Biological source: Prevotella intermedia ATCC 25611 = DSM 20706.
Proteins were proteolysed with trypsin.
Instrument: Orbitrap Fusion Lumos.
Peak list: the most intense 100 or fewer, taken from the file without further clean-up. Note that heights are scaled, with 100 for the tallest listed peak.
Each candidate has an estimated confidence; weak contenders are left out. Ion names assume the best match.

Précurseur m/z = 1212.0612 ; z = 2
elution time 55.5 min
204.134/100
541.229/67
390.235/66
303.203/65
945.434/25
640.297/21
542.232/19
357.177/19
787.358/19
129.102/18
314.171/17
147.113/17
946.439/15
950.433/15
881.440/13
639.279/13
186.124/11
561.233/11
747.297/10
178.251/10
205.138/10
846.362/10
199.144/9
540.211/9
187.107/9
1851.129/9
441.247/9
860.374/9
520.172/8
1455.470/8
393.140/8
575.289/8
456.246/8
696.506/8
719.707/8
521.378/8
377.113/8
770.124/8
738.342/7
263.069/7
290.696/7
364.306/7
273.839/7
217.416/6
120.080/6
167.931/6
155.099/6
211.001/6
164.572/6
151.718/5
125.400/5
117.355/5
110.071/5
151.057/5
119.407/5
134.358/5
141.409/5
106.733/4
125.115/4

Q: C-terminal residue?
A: K = lysine.

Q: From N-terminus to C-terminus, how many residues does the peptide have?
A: 22 residues long.

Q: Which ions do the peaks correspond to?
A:
m/z 147.11: y(1)+
m/z 204.13: y(2)+
m/z 303.20: y(3)+
m/z 390.24: y(4)+
m/z 541.23: y(5)+
m/z 640.30: y(6)+
m/z 950.43: y(8)+
m/z 199.14: b(2)+
m/z 314.17: b(3)+
m/z 456.25: b(5)+
m/z 945.43: b(9)+
m/z 129.10: y(1)-H2O+
m/z 186.12: y(2)-H2O+
m/z 187.11: y(2)-NH3+
m/z 881.44: b(9)-CH4SO+
m/z 263.07: int. M[+15.9949]D
m/z 357.18: int. VDAA
m/z 377.11: int. M[+15.9949]DN
m/z 393.14: int. DNY
m/z 540.21: int. DNYF
m/z 120.08: Imm-F
m/z 205.14: y(2)+ M+1
m/z 542.23: y(5)+ M+1
m/z 946.44: b(9)+ M+1

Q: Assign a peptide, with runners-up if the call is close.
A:
#1 VVDAAM[+15.9949]DNLISVDNYFVC[+47.9847]SVGK | 90%

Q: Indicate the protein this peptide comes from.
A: GYF domain-containing protein (CUC04_01760, A0A2G9IEP2), residues 179 to 200; number of other genes with the same peptide: 11.